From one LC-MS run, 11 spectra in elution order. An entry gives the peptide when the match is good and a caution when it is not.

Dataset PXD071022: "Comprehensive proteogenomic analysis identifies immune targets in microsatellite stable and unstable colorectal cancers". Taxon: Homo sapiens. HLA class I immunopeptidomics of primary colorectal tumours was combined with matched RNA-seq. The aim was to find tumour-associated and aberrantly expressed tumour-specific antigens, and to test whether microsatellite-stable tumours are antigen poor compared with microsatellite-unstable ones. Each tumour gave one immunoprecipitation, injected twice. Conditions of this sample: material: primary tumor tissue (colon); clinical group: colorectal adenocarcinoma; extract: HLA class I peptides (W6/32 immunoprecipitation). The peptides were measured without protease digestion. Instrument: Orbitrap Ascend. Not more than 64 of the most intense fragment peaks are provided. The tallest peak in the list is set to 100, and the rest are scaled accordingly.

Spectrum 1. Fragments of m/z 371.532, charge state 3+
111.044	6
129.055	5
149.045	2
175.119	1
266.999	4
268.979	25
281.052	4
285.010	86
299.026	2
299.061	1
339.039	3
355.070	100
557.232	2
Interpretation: ESSRDLLHR
Probability correct: 0.35
Fragment annotation:
y1: 175.119
b5-H2O: 557.232

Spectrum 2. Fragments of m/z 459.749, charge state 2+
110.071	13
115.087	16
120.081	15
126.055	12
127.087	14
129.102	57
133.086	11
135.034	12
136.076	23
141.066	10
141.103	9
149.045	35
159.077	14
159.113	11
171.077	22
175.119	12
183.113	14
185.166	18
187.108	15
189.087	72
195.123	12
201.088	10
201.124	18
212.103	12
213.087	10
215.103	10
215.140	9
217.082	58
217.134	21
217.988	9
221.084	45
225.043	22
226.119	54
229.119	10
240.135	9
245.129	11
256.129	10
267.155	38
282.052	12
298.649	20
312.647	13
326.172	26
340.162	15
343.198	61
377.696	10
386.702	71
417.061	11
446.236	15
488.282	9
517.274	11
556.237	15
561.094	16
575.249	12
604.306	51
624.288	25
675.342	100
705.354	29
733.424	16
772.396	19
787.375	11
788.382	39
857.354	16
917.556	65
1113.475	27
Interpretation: no peptide assigned

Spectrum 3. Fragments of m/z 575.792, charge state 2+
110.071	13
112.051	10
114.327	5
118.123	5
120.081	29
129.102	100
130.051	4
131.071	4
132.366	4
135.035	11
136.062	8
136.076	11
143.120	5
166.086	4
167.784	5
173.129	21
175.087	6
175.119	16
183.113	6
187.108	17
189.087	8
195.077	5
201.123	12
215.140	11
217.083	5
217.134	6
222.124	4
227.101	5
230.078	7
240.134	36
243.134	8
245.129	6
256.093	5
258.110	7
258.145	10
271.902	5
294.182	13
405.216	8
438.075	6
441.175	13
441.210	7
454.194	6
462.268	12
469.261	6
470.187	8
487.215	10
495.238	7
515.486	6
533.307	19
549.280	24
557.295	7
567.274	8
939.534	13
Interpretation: KENDLQEKF
Probability correct: 0.80
Fragment annotation:
Imm-F: 120.081
y1: 166.086
b2-H2O: 240.134
b2: 258.145
y2: 294.182
y3-H2O: 405.216
b4-NH3: 470.187
b4: 487.215
precursor-NH3 2+: 567.274

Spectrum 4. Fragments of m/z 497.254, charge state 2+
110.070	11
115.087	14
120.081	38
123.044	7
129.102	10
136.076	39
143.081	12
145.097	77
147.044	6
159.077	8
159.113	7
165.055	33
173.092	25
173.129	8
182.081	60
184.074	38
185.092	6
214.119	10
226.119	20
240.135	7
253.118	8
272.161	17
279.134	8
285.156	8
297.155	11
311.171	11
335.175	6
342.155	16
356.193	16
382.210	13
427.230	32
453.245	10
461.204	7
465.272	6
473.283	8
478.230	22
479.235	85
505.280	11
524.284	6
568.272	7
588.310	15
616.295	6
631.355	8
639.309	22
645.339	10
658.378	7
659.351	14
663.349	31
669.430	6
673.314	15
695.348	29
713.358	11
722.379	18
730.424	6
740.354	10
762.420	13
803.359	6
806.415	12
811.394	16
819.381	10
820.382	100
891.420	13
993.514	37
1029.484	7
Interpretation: AAAAAAAQSVY
Probability correct: 0.98
From protein: Glutathione peroxidase 1 (GPX1, P07203); Residues: 7-17
Fragment annotation:
a2: 115.087
Imm-Y: 136.076
b2: 143.081
y1: 182.081
b3: 214.119
b4: 285.156
b5: 356.193
b6: 427.230
y4-H2O: 478.230
b9-H2O: 695.348
b9: 713.358

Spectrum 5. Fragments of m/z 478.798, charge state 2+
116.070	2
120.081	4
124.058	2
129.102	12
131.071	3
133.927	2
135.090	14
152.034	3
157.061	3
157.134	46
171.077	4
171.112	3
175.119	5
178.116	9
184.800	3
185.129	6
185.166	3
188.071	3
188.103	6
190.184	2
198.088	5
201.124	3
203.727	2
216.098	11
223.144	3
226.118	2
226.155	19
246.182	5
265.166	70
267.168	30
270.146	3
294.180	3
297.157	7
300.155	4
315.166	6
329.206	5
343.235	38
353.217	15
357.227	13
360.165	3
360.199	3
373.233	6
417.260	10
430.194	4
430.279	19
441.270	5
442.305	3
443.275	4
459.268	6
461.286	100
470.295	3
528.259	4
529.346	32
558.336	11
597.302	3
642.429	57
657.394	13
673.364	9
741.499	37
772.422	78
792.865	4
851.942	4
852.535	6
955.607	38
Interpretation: NTVIVGVVR
Probability correct: 0.85
Could also be: SQVLQILR (confidence 0.05)
From protein: High affinity cAMP-specific and IBMX-insensitive 3',5'-cyclic phosphodiesterase 8A (PDE8A, O60658); Residues: 155-163
Fragment annotation, taking the likeliest candidate:
y1: 175.119
a2: 188.103
b2-H2O: 198.088
b2: 216.098
b3-H2O: 297.157
b3: 315.166
y4: 430.279
y5: 529.346
y6: 642.429
y7: 741.499
Another precursor seems to contribute: AIVDVVANR [z=2] - b2 185.129, y3 360.199, y4 459.268, y5 558.336, y6 673.364

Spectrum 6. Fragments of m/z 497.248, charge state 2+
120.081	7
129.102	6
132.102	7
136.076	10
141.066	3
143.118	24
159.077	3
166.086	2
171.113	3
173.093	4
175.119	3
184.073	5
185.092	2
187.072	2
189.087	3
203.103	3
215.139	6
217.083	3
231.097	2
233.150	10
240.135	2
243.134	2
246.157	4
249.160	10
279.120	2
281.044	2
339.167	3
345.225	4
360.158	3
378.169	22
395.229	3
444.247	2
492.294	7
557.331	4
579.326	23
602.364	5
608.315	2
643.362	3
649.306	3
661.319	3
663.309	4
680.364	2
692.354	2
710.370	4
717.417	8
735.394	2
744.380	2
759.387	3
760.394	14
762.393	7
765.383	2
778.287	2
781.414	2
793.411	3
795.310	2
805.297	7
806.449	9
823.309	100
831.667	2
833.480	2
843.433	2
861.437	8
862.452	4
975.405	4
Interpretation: no reliable match

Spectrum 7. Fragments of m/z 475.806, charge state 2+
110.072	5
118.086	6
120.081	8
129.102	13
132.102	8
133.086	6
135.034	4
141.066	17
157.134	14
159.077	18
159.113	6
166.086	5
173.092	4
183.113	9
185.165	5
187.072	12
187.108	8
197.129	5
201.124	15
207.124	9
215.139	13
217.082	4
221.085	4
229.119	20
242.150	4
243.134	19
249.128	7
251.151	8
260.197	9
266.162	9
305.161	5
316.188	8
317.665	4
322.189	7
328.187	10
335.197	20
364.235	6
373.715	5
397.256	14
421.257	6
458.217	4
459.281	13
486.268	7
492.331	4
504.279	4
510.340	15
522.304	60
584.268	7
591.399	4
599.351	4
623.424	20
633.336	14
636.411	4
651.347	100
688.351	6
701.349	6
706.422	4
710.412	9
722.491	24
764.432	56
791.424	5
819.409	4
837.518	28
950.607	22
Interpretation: LDVIIHKL
Probability correct: 0.99
From protein: Inositol-tetrakisphosphate 1-kinase (ITPK1, Q13572); Residues: 53-60
Fragment annotation:
Imm-H: 110.072
y1: 132.102
a2: 201.124
b2: 229.119
y2: 260.197
b3: 328.187
IIH internal: 364.235
y3: 397.256
y4-H2O: 492.331
y4: 510.340
y5: 623.424
y6: 722.491
y7: 837.518
precursor: 950.607

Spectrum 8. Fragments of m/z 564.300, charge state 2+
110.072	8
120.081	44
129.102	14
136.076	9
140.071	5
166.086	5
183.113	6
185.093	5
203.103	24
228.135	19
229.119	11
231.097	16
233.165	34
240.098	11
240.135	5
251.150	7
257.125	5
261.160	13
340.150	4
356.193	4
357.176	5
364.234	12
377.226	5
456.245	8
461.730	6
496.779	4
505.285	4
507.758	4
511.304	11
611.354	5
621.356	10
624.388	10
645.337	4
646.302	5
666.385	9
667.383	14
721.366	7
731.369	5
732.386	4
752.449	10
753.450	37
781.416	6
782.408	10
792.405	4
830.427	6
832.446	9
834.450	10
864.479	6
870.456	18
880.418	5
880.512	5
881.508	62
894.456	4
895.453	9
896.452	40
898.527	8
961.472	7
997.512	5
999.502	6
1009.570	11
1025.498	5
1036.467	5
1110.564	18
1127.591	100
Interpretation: KEMQKFFGL
Probability correct: 0.90
From protein: Matrilysin (MMP7, P09237); Residues: 60-68
Fragment annotation:
Imm-F: 120.081
b2-H2O: 240.135
b7-NH3 2+: 461.730
y5: 611.354
b5: 645.337
b6: 792.405
y7: 870.456
y8: 999.502
precursor: 1127.591

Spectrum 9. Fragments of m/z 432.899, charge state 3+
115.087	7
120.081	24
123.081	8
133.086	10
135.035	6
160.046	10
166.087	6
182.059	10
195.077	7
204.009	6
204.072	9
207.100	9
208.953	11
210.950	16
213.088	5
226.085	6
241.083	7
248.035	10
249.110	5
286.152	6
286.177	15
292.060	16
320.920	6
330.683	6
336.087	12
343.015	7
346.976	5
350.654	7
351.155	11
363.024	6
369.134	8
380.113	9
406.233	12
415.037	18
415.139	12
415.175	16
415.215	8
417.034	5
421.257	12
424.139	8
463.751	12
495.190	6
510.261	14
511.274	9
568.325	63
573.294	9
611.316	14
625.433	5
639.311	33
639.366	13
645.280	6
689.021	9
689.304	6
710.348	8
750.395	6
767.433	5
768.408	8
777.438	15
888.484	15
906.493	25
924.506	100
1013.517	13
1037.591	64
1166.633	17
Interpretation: unassigned
Several fragments fit a peptide of similar m/z: EEIREAFRVF [z=3] - y1 166.087, y3 421.257, y4 568.325, y5 639.366, y6 768.408, y7 924.506, y8 1037.591, y9 1166.633

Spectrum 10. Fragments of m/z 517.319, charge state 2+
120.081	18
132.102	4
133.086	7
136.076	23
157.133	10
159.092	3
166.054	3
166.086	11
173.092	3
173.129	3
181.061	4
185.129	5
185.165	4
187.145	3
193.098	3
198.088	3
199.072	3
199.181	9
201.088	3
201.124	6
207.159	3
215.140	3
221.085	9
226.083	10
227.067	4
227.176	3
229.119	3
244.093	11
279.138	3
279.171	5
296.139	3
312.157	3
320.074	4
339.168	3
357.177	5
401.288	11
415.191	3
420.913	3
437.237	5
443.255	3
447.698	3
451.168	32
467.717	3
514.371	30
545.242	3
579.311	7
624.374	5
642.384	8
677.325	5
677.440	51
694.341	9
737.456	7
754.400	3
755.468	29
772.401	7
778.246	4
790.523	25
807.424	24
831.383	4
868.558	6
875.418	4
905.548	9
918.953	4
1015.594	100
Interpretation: KEIVATILF
Probability correct: 0.80
Fragment annotation:
Imm-F: 120.081
y1: 166.086
y2: 279.171
b6-H2O: 624.374
b6: 642.384
b7-H2O: 737.456
b7: 755.468
b8: 868.558

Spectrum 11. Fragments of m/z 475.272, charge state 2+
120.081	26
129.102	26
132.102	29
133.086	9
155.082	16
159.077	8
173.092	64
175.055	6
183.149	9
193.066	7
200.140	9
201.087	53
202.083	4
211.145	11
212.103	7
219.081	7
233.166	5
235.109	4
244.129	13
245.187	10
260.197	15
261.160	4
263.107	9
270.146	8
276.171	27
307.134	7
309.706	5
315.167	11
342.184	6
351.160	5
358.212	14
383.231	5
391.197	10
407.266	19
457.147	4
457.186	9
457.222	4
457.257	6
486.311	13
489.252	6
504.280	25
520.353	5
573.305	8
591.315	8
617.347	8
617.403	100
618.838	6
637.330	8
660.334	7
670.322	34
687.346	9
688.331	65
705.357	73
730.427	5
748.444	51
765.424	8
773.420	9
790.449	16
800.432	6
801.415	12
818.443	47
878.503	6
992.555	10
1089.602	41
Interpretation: KDFISNLL
Probability correct: 0.95
From protein: Myosin light chain kinase, smooth muscle (MYLK, Q15746); Residues: 1693-1700
Fragment annotation:
Imm-F: 120.081
y1: 132.102
b2: 244.129
y2: 245.187
ISN internal: 315.167
b3: 391.197
b4: 504.280
b5-H2O: 573.305
b5: 591.315
b6-H2O: 687.346
b6-NH3: 688.331
b6: 705.357
a7: 790.449
b7-H2O: 800.432
b7-NH3: 801.415
b7: 818.443